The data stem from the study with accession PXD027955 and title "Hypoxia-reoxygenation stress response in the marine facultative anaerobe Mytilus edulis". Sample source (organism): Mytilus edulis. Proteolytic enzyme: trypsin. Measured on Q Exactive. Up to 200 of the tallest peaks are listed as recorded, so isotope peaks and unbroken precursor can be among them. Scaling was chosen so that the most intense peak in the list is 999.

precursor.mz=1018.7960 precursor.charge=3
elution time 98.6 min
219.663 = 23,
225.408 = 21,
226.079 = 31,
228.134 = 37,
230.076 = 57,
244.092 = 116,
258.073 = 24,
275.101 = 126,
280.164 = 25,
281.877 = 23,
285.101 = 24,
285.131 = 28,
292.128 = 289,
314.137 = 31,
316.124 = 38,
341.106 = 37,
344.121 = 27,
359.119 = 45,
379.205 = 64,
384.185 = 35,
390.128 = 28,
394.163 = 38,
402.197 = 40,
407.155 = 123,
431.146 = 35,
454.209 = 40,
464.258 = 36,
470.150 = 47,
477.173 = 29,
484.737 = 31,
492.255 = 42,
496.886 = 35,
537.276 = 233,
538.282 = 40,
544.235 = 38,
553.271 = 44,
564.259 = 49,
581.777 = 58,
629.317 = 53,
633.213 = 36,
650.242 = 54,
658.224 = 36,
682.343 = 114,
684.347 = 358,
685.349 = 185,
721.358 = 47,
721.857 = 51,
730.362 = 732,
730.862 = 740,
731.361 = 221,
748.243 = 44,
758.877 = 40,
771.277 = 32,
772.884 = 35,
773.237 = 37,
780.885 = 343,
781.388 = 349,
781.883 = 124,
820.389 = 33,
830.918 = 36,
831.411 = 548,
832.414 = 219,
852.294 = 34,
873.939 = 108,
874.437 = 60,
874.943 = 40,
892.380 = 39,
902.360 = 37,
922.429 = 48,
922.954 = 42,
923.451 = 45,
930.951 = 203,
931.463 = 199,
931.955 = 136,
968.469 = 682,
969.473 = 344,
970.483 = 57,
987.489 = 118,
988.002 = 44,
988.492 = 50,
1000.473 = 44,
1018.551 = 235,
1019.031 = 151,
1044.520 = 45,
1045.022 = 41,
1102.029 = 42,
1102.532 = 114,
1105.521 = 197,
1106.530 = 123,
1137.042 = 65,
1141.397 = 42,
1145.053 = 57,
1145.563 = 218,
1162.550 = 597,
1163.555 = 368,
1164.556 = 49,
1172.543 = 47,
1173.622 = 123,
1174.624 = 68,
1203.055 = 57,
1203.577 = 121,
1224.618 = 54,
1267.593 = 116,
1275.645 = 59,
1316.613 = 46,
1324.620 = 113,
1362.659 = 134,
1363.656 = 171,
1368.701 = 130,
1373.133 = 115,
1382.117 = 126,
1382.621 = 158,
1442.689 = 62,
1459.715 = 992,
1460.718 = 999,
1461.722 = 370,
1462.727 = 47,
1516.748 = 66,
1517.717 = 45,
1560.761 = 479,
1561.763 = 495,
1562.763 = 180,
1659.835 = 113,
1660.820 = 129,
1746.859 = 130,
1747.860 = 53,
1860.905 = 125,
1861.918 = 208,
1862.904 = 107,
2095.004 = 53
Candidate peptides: {"YQDNEDSN(+0.98)NINSVTPSIGHHFFGTFGR": 0.95}
Modifications: deamidation on N8
Calculated monoisotopic mass: 3053.3540 Da
Mass error: +4.0 ppm
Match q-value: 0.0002
Species: Mytilus edulis
Neutral mass: 3053.366 Da
Order not shown by the fragments: Y1-Q2, G23-T24, F25-R27
Explained peaks:
internal NI 228.134
internal DN 230.076
internal QD 244.092
b2-17 275.101
internal HF 285.131
b2 292.128
internal DNE-18 341.106
internal DNE 359.119
y3 379.205
b3-17 390.128
internal NSVT 402.197
b3 407.155
y8^2+ 484.737
internal PSIGH 492.255
y5 537.276
y5 13C 538.282
y9^2+ 553.271
y10^2+ 581.777
y11-18^2+ 629.317
b5-17 633.213
b5 650.242
y6 684.347
y6 13C 685.349
y13-18^2+ 721.358
y13-17^2+ 721.857
y13^2+ 730.362
y13^2+ 13C 730.862
y13^2+ 13C2 731.361
b6-17 748.243
y14^2+ 780.885
y14^2+ 13C 781.388
y14^2+ 13C2 781.883
y7 831.411
y7 13C 832.414
b7 852.294
y16^2+ 873.939
y16^2+ 13C 874.437
y16^2+ 13C2 874.943
y17-17^2+ 922.429
y17^2+ 930.951
y8 968.469
y8 13C 969.473
y8 13C2 970.483
y18^2+ 987.489
y19^2+ 1044.520
y19^2+ 13C 1045.022
y20^2+ 1102.029
y9 1105.521
y9 13C 1106.530
y21-17^2+ 1137.042
y21^2+ 1145.563
y10 1162.550
y10 13C 1163.555
y10 13C2 1164.556
y22^2+ 1203.055
y23^2+ 1267.593
y11 1275.645
y24^2+ 1324.620
y12 1362.659
y12 13C 1363.656
y25-18^2+ 1373.133
y25^2+ 1382.117
y25^2+ 13C 1382.621
y13-17 1442.689
y13 1459.715
y13 13C 1460.718
y13 13C2 1461.722
y13 13C3 1462.727
y14 1560.761
y14 13C 1561.763
y14 13C2 1562.763
y15 1659.835
y16 1746.859
y16 13C 1747.860
y17 1860.905
y17 13C 1861.918